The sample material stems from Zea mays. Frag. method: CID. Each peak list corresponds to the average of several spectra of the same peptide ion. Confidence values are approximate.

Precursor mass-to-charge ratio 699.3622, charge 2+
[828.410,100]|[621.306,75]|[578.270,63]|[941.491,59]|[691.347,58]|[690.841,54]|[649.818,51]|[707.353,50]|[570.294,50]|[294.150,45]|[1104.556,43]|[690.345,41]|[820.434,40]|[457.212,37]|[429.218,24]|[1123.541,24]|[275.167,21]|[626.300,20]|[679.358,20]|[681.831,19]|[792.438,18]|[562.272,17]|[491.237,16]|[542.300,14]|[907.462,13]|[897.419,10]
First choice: VGHYLHISSEQK
Confidence: secure
Modified residues: none
Molecular formula: C62H96N18O19
Intensity explained: 97%
Bond coverage: 10 of 11
Fragment assignments: 828.41 y7 | 621.31 y10++ | 578.27 y5 | 941.49 y8 | 691.35 y6 | 690.84 precursor-NH3++ | 649.82 y11++ | 707.35 b6 | 570.29 b5 | 294.15 b3 | 1104.56 y9 | 690.35 precursor-H2O++ | 820.43 b7 | 457.21 b4 | 429.22 a4 | 1123.54 b10 | 275.17 y2 | 626.30 b11++ | 679.36 a6 | 792.44 a7 | 562.27 b10++ | 491.24 y4 | 542.30 a5 | 907.46 b8